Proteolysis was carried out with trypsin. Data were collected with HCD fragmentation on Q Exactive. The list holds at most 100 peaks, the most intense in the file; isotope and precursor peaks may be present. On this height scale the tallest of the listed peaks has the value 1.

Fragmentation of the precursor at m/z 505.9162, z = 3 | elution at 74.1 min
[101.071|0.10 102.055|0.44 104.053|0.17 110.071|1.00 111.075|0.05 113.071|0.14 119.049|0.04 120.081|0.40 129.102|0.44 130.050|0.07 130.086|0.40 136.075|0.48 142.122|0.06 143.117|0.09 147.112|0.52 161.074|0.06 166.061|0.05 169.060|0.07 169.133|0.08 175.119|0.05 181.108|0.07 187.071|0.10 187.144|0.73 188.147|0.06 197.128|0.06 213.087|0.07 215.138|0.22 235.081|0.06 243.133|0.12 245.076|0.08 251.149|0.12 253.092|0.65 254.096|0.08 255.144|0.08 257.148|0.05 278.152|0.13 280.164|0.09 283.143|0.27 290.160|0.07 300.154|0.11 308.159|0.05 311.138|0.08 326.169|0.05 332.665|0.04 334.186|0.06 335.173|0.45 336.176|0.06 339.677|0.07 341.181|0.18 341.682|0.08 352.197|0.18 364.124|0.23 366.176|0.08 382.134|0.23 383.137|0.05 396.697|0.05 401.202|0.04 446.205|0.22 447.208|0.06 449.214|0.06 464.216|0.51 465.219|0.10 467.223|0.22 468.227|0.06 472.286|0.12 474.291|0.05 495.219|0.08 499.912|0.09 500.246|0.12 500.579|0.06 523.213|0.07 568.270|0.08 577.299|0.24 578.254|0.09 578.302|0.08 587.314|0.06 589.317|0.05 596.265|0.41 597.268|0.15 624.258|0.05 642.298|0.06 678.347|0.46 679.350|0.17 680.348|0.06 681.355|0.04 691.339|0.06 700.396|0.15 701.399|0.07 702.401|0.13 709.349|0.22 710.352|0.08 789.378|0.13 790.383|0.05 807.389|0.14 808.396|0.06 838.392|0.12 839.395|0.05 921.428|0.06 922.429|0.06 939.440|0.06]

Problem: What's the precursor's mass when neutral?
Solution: 1514.727 Da, found by subtracting 1.00728 from the m/z and multiplying the difference by 3.

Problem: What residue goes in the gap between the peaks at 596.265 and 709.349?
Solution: The interval measures 113.084 and matches leucine or isoleucine (L/I), residue mass 113.084.

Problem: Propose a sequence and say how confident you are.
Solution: TLHDELETIEGMK [0.99]

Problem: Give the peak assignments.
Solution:
110.07,H immonium
187.14,a2
253.09,internal-HD
147.11,y1
464.22,y4
678.35,y6
335.17,y3
129.10,y1-H2O
102.06,E immonium
596.27,b5
130.09,y1-NH3
577.30,y5
364.12,internal-HDE-H2O
382.13,internal-HDE
446.21,y4-H2O
467.22,b4
215.14,b2
709.35,b6
352.20,b3
104.05,M immonium
679.35,y6 13C
597.27,b5 13C
807.39,y7
278.15,y2
789.38,y7-H2O
251.15,internal-LH
243.13,internal-EL
500.25,p-H2O(3+) 13C
838.39,b7
300.15,internal-IEG
465.22,y4 13C
187.07,internal-EG
499.91,p-H2O(3+)
578.25,b5-H2O
495.22,internal-LHDE
710.35,b6 13C
254.10,internal-HD 13C
578.30,y5 13C
366.18,internal-LHD
245.08,internal-DE
568.27,a5
169.06,internal-EG-H2O
339.68,y6(2+)
334.19,b3-H2O
680.35,y6 13C2
939.44,b8
336.18,y3 13C
188.15,a2 13C
500.58,p-H2O(3+) 13C2
449.21,b4-H2O
691.34,b6-H2O
922.43,b8-H2O 13C
197.13,b2-H2O
447.21,y4-H2O 13C
921.43,b8-H2O
808.40,y7 13C
468.23,b4 13C
642.30,y11-H2O(2+)
111.08,H immonium 13C
839.40,b7 13C
383.14,internal-HDE 13C
790.38,y7-H2O 13C
401.20,internal-TIEG
681.36,a6

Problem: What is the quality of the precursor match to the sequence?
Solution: Referenced to the computed m/z of 505.9168, the error is -1.2 ppm.

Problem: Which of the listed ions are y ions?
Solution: y1, y2, y3, y4, y5, y6 and y7.

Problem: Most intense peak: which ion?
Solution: The peak at m/z 110.071 belongs to H immonium, i.e. the immonium ion of histidine.